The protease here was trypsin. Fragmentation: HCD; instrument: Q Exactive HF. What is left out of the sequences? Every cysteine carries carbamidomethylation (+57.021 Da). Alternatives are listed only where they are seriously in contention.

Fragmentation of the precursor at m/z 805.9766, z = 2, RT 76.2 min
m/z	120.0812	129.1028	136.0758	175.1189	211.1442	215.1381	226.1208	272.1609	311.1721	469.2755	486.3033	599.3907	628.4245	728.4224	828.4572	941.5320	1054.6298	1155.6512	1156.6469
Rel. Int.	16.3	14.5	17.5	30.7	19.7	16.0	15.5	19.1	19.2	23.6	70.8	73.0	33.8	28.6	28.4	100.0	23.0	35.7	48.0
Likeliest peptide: GLTLATILNDLPITR
P(correct): 99%
PTMs: none
Elemental formula: C72H127N19O22
Monoisotopic mass: 1609.9403 Da
Bonds covered: 8 of 14
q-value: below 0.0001
Observed mass: 1609.939 Da
Labelled peaks: 175.1189 y1, 211.1442 internal LP, 215.1381 internal LT, 272.1609 b3, 469.2755 y4-NH3, 486.3033 y4, 599.3907 y5, 828.4572 y7, 941.5320 y8, 1054.6298 y9, 1155.6512 y10, 1156.6469 y10 isotope